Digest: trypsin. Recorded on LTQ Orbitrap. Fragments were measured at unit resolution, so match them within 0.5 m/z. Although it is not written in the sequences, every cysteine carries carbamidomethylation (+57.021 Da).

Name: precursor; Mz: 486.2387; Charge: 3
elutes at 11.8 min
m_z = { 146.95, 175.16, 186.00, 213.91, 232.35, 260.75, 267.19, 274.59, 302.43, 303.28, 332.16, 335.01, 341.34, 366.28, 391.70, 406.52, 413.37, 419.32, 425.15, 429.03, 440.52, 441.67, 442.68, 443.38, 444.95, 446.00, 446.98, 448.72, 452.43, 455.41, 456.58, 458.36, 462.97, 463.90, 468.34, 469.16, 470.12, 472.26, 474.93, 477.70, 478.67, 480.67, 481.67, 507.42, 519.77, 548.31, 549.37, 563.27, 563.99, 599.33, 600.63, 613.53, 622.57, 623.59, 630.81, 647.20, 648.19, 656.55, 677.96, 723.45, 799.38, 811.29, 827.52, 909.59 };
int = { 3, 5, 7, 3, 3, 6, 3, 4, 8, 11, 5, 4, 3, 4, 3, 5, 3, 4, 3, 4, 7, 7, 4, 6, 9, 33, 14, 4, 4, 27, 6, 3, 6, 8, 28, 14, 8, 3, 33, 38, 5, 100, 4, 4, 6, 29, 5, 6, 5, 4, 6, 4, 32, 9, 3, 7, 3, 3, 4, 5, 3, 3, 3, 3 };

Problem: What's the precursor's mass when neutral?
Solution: 1455.694 Da [(m/z − 1.00728) × 3].

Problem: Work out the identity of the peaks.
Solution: 146.95 y1 +K, 332.16 y3 +AN, 548.31 y5 +ES, 647.20 y6 +V, 425.15 y8 2+ +DS, 468.34 y9 2+ +S, 622.57 y12 2+ +IHG, 213.91 b2 +NV, 463.90 b4 +IH, 455.41 b9 2+, 519.77 b10 2+ +E, 563.27 b11 2+ +S, 186.00 a2, 446.00 b4-H2O or b9-H2O 2+, 549.37 y5 iso1, 648.19 y6 iso1

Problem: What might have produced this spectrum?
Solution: NVIHGSDSVESANK [0.99]

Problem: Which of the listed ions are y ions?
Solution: y1, y3, y5, y6, y8, y9 and y12.

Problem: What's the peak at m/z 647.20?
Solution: At m/z 647.20 the ion is y6, which denotes the last 6 residues (VESANK), charge 1+.

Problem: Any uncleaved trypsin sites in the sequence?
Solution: The peptide contains none.

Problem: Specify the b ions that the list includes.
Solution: b2, b4, b9, b10 and b11.